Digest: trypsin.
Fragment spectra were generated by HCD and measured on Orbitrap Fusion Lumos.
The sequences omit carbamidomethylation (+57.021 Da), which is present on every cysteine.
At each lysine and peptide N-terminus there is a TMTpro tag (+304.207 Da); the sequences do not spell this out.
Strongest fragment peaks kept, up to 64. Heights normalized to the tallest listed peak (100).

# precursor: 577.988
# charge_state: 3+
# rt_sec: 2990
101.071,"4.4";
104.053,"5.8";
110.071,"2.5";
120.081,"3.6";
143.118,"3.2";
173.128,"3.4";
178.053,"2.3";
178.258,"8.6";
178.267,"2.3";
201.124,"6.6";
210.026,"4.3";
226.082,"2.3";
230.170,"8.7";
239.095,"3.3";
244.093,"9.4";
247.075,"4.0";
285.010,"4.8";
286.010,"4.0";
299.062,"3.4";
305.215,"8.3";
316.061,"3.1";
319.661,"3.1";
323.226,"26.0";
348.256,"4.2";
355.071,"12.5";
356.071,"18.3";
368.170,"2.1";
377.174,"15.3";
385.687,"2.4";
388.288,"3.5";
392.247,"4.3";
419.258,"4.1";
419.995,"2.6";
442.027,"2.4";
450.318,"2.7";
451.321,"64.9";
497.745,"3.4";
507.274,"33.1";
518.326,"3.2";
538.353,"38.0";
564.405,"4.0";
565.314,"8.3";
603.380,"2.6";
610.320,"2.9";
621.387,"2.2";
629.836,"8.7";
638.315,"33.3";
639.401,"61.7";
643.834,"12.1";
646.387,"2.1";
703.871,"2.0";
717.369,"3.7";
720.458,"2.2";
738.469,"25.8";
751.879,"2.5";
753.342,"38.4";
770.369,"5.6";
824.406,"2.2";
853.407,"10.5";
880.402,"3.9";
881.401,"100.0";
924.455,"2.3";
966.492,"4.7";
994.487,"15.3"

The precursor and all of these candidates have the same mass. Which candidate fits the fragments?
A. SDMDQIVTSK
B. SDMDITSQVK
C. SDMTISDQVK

Select A (SDMDQIVTSK).

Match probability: 0.99
Annotated peaks:
101.071 immonium Q
104.053 immonium M
173.128 int(VT-CO)
201.124 int(VT)
244.093 int(DQ)
247.075 int(DM)
305.215 tag ion
392.247 b1
451.321 y1
507.274 b2
538.353 y2
610.320 a3
621.387 y3-H2O
638.315 b3
639.401 y3
720.458 y4-H2O
738.469 y4
753.342 b4
853.407 a5
881.401 b5
966.492 a6
994.487 b6